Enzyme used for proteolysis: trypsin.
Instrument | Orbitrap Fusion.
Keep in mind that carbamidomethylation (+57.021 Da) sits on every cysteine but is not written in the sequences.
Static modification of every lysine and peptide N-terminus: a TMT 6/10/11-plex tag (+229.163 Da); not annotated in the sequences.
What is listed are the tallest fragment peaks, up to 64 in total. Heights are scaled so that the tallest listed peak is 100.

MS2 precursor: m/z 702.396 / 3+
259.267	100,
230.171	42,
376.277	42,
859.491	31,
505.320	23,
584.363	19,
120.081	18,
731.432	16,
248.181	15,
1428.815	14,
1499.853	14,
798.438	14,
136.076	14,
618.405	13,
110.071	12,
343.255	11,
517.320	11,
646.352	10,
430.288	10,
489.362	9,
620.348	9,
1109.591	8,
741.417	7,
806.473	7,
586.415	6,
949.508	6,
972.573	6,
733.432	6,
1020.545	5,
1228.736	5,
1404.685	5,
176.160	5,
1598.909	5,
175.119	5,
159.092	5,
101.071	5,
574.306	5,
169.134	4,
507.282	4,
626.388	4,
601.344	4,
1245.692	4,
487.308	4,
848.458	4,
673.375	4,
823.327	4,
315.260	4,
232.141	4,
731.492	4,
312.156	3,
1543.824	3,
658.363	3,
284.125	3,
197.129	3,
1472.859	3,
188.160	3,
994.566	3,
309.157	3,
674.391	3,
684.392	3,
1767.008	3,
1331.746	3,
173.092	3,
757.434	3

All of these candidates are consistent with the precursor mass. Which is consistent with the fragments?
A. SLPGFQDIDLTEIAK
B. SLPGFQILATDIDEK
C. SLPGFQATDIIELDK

B: SLPGFQILATDIDEK.

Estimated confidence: high, 90%
Peak identities:
376.277,y1
505.320,y2
620.348,y3
733.432,y4
848.458,y5
949.508,y6
1020.545,y7
430.288,b2
584.363,b4
731.432,b5
859.491,b6
972.573,b7
487.308,y2-H2O
101.071,imm Q
120.081,imm F
230.171,cleaved tag